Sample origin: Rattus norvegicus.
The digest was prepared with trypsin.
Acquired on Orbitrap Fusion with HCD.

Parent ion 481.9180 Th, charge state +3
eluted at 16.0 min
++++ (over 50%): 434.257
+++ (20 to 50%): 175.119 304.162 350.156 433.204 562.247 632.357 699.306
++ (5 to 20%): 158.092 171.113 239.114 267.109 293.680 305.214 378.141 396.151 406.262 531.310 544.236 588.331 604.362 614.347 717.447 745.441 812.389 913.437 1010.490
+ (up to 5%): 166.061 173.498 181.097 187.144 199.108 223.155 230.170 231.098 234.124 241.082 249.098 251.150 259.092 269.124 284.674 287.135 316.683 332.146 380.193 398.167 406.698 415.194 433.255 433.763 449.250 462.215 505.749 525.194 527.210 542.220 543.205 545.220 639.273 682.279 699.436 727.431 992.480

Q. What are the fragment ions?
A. 175.119 -> y1, 304.162 -> y2, 433.204 -> y3, 562.247 -> y4, 699.306 -> y5, 350.156 -> y5(2+), 812.389 -> y6, 406.698 -> y6(2+), 913.437 -> y7, 1010.490 -> y8, 505.749 -> y8(2+), 434.257 -> b1, 531.310 -> b2, 632.357 -> b3, 745.441 -> b4, 158.092 -> y1-NH3, 287.135 -> y2-NH3, 415.194 -> y3-H2O, 544.236 -> y4-H2O, 545.220 -> y4-NH3, 682.279 -> y5-NH3, 992.480 -> y8-H2O, 614.347 -> b3-H2O, 727.431 -> b4-H2O, 406.262 -> a1, 604.362 -> a3, 717.447 -> a4, 171.113 -> internal-PT-CO, 181.097 -> internal-PT-H2O, 199.108 -> internal-PT, 223.155 -> internal-IH-CO, 231.098 -> internal-EE-CO, 239.114 -> internal-HE-CO, 241.082 -> internal-EE-H2O, 249.098 -> internal-HE-H2O, 251.150 -> internal-IH, 259.092 -> internal-EE, 267.109 -> internal-HE, 378.141 -> internal-HEE-H2O, 380.193 -> internal-IHE, 396.151 -> internal-HEE, 449.250 -> internal-PTIH, 525.194 -> internal-HEEE, 305.214 -> cleaved tag

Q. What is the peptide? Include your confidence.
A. [TMTpro]-EPTIHEEER, confident, 99%